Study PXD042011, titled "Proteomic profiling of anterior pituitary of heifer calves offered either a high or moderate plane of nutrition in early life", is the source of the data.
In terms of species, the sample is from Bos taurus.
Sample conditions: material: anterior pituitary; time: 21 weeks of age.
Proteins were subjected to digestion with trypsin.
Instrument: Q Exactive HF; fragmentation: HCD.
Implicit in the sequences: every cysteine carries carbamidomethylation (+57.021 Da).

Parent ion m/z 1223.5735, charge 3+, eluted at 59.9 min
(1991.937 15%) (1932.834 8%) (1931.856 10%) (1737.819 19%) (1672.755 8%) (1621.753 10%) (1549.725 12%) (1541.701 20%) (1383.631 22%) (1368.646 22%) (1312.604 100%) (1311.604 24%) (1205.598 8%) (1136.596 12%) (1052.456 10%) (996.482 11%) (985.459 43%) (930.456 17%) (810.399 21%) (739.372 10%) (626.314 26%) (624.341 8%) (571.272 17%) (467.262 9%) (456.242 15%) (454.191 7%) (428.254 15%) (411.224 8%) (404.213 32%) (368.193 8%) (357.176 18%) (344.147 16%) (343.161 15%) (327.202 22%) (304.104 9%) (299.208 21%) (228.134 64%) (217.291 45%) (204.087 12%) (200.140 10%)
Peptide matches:
* GGIVEDPAAQVEGQDHAQEPVSAAPTEPFDNTTYK - very likely
Modified residues: none; Formula: C158H238N42O59; Monoisotopic mass: 3667.6914 Da; Mass error: +2.0 ppm; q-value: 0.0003; Precursor neutral mass: 3667.699 Da; Residues the ladder does not order: G1-I3, P7-A8, Q10-E19, P20-V21, S22-A23, P25-E27, P28-D30, N31-T32, T33-K35
What each peak is: 200.140: a3, 228.134: b3, 299.208: a4, 327.202: b4, 344.147: int VED, 357.176: int QVE, 368.193: int PAAQ, 411.224: y3, 456.242: b5, 467.262: int PAAQV, 571.272: b6, 626.314: y5, 739.372: b8, 810.399: b9, 985.459: y8, 1205.598: b13-18, 1312.604: y11, 1383.631: y12, 1541.701: y14, 1549.725: y29^2+, 1737.819: y16, 1931.856: b19